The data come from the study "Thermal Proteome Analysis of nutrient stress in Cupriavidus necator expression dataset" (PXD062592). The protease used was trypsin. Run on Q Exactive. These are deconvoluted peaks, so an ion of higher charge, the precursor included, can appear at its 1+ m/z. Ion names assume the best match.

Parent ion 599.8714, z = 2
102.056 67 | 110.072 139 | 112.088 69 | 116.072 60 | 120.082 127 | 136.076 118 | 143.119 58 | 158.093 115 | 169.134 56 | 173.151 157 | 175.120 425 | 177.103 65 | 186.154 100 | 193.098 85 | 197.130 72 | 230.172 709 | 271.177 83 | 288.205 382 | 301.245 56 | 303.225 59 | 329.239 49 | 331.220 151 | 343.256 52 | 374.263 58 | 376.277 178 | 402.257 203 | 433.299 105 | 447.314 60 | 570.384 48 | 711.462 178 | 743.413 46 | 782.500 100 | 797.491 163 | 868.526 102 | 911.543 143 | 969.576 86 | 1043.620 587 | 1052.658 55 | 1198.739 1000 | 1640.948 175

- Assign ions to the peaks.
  {"y1": 175.120, "y2": 288.205, "y7": 797.491, "y8": 868.526, "b1": 331.220, "b2": 402.257, "b5": 711.462, "b6": 782.500, "b7": 911.543, "y1-NH3": 158.093, "y2-NH3": 271.177, "a1": 303.225, "a2": 374.263, "precursor": 1198.739, "Imm-E": 102.056, "Imm-R-NH3": 112.088, "whole tag": 230.172}

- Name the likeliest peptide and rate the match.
  (tmt)-TAPVLAELR (confidence 0.99)